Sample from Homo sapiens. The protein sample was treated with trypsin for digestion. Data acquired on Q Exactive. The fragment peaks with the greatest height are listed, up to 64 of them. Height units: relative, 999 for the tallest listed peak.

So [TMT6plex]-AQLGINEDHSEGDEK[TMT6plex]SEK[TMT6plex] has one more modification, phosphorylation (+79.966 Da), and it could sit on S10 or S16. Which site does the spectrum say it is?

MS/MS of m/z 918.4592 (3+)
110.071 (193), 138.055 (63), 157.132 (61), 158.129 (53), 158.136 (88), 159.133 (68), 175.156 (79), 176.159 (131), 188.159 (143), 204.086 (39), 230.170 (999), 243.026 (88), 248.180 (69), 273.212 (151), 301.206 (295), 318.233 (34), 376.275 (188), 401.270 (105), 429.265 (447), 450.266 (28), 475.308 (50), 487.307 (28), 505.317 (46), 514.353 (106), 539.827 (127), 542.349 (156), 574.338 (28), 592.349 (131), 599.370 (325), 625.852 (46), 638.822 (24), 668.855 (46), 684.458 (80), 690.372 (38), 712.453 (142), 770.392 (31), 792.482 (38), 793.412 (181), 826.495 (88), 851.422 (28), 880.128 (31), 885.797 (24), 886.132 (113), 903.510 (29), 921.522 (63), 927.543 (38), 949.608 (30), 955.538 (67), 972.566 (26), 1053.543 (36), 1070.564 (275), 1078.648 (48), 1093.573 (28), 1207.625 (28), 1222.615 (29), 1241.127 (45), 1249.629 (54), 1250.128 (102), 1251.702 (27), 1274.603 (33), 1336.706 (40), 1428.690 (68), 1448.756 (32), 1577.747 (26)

Checked against y4^2 at 475.308, y5^2 at 539.827 and y3 at 592.349: S10 fits, no fit for S16. [TMT6plex]-AQLGINEDHS[Phospho]EGDEK[TMT6plex]SEK[TMT6plex], with S10 as the site.

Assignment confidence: 0.99
Ion assignments: {"110.07": "imm. H", "230.17": "tag ion", "273.21": "a1", "301.21": "b1", "376.28": "y1", "401.27": "a2", "429.27": "b2", "475.31": "y4^2", "487.31": "y2-H2O", "505.32": "y2", "514.35": "a3", "539.83": "y5^2", "542.35": "b3", "574.34": "y3-H2O", "592.35": "y3", "599.37": "b4", "625.85": "y7^2", "638.82": "b10-H3PO4^2", "684.46": "a5", "690.37": "y8^2", "712.45": "b5", "793.41": "y10-H3PO4^2", "826.50": "b6", "885.80": "prec-H3PO4^3", "927.54": "a7", "949.61": "y4", "955.54": "b7", "1053.54": "b8-NH3", "1070.56": "b8", "1078.65": "y5", "1207.63": "b9", "1448.76": "y9-H3PO4", "1577.75": "b13-H3PO4"}